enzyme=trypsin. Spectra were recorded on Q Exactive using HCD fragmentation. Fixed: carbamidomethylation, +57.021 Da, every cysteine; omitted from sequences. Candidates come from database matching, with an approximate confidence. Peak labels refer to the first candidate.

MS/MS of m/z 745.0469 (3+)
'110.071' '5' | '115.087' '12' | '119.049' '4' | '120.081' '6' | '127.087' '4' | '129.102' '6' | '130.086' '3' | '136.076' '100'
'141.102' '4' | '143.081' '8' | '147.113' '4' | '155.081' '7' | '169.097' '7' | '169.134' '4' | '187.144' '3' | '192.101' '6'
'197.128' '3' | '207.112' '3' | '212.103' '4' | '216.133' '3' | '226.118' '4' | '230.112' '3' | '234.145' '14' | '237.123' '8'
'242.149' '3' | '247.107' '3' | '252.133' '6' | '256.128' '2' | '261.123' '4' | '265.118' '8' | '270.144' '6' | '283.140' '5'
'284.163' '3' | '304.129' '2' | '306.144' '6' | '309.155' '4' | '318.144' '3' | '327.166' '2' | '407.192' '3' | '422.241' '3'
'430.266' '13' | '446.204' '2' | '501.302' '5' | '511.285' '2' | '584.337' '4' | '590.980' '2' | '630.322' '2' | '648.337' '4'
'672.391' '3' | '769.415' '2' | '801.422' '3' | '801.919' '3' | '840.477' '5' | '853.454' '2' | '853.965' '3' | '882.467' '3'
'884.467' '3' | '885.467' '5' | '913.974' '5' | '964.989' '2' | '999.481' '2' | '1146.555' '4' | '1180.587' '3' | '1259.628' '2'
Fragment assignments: 147.113 (y1), 234.145 (y2), 430.266 (y4), 501.302 (y5), 648.337 (y6), 884.467 (y8), 999.481 (y9), 1146.555 (y10), 630.322 (y11²⁺), 801.422 (y14²⁺), 885.467 (y16²⁺), 913.974 (y17²⁺), 143.081 (b2), 306.144 (b3), 407.192 (b4), 129.102 (y1-H2O), 130.086 (y1-NH3), 216.133 (y2-H2O), 242.149 (y5-H2O²⁺), 584.337 (y6-CH4SO), 446.204 (b5-H2O), 115.087 (a2), 127.087 (int(GP-CO)), 141.102 (int(PA-CO)), 155.081 (int(GP)), 169.097 (int(PA)), 169.134 (int(PV-CO)), 197.128 (int(PV)), 226.118 (int(GPA)), 237.123 (int(YT-CO)), 247.107 (int(YT-H2O)), 252.133 (int(PAT-H2O)), 256.128 (int(TGP)), 265.118 (int(YT)), 270.144 (int(PAT)), 284.163 (int(PVS)), 327.166 (int(TGPA)), 511.285 (int(PATLQ)), 110.071 (imm H), 120.081 (imm F), 136.076 (imm Y), 801.919 (y14²⁺ iso1)
Peptide call: AAYTGPATLQLFDHVM[Oxidation]APVSK (confidence 99%)
Matched intensity: 81%
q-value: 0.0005
Neutral mass: 2232.119 Da
Residues whose order the peaks leave open: P6-A7, T8-Q10, H14-V15, P18-V19